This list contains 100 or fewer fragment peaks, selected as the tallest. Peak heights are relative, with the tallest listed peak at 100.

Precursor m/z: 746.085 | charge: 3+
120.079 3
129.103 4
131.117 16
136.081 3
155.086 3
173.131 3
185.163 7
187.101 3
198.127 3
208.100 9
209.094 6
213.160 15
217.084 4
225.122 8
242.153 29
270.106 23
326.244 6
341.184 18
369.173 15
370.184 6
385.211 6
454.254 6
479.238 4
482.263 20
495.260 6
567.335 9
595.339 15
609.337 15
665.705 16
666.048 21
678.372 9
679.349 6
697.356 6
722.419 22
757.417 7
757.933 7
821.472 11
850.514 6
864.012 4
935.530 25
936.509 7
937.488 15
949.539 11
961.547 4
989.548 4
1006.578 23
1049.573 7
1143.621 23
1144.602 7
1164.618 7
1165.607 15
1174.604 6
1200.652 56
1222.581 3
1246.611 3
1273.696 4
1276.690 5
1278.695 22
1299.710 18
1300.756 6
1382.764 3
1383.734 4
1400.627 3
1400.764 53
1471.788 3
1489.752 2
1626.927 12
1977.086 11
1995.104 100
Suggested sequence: LQPGDVLITVGHANVLGYTLR (secure)
Chemical formula: C101H166N28O29
Calculated mass: 2235.2376 Da
Matched intensity: 63%
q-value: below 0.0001
Observed mass: 2235.233 Da
Peak annotations: {"internal-VL-CO": 185.163, "internal-VL": 213.160, "b2-NH3": 225.122, "b2": 242.153, "internal-PGD": 270.106, "internal-VLI": 326.244, "internal-GDVL": 385.211, "internal-PGDVL": 482.263, "y5": 609.337, "y19(3+)": 665.705, "y6": 722.419, "y14(2+)": 757.417, "b15(2+)": 757.933, "y7": 821.472, "y8": 935.530, "y18(2+)": 949.539, "y9-NH3": 989.548, "y9": 1006.578, "y10": 1143.621, "y11": 1200.652, "y12": 1299.710, "y13-H2O": 1382.764, "y13-NH3": 1383.734, "y13": 1400.764, "y15": 1626.927, "y19-H2O": 1977.086, "y19": 1995.104}

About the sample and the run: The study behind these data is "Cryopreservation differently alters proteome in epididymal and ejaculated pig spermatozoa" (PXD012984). Species: Sus scrofa domesticus. The study compares the proteome of fresh and frozen-thawed boar spermatozoa taken from the cauda epididymis and from the ejaculate of the same boars, which differ in how well they survive freezing. Four sperm sources (fresh and frozen-thawed, epididymal and ejaculated) were quantified by SWATH with three technical replicates each. Experimental condition: material: spermatozoa. Peptides were produced with trypsin as the protease. Tandem mass spectra were obtained on TripleTOF 5600.